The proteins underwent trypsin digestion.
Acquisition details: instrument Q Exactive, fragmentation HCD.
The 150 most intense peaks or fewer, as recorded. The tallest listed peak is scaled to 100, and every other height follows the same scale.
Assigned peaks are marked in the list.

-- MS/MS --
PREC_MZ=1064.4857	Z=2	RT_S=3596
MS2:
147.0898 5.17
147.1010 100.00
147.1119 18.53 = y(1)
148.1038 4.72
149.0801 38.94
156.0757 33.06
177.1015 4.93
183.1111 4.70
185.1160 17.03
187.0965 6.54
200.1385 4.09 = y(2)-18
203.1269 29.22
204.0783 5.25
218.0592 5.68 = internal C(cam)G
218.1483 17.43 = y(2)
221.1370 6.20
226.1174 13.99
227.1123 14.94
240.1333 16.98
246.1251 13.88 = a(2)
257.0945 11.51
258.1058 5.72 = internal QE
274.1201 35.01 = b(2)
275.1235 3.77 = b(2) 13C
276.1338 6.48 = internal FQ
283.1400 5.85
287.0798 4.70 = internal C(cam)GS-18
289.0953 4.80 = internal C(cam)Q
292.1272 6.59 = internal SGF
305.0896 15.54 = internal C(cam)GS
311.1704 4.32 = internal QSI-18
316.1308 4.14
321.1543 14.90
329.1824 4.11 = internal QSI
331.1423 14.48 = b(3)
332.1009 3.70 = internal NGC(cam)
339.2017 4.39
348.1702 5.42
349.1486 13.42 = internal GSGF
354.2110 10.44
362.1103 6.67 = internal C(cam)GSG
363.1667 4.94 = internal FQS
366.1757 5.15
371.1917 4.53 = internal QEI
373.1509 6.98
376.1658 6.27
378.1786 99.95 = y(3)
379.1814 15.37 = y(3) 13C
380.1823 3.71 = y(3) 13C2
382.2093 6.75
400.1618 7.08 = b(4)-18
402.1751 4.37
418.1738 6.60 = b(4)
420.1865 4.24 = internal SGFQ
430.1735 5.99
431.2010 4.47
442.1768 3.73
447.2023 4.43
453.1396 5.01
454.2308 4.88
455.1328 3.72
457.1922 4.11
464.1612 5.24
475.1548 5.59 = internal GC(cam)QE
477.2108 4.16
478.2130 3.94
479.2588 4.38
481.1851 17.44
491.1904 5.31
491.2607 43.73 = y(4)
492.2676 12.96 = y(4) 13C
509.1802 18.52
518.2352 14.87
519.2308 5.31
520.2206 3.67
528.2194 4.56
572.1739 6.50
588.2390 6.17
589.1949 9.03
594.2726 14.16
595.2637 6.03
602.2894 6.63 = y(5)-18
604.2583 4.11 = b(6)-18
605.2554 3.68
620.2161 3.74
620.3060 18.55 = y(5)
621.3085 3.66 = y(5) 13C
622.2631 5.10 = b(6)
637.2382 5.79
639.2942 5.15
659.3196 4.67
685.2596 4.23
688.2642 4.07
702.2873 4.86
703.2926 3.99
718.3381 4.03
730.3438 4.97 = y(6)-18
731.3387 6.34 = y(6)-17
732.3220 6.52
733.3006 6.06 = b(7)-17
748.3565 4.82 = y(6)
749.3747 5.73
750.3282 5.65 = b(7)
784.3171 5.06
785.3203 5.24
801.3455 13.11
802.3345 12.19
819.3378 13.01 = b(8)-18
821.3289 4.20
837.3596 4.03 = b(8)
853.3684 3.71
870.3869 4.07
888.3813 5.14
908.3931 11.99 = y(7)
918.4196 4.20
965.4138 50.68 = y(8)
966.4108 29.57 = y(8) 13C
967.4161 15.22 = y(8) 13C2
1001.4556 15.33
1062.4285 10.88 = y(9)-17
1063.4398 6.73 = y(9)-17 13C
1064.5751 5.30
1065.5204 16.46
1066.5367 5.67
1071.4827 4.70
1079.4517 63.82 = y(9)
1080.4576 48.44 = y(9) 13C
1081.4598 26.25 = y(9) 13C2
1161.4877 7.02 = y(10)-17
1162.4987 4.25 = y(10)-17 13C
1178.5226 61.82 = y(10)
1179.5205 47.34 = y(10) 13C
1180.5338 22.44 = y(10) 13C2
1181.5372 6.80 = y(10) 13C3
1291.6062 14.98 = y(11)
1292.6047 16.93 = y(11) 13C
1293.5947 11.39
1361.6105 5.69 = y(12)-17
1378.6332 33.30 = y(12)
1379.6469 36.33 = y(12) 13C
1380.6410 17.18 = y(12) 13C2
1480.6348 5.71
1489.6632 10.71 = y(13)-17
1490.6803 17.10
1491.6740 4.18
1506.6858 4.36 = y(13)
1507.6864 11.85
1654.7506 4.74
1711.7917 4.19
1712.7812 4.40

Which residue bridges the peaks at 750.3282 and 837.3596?
Gap of 87.0314 observed, consistent with residue mass 87.0320 for serine (S).

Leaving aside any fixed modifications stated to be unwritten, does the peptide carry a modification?
Yes. On the peptide: carbamidomethylation on C2, carbamidomethylation on C13 and carbamidomethylation on C17.

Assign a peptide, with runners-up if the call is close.
LC(cam)GSGFQSIVNGC(cam)QEIC(cam)AK
How sure: 99%

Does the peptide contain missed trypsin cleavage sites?
No.

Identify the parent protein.
Acetyl-CoA acyltransferase 2 (ACAA2, A0A8D0NUH5), residues 91 to 109.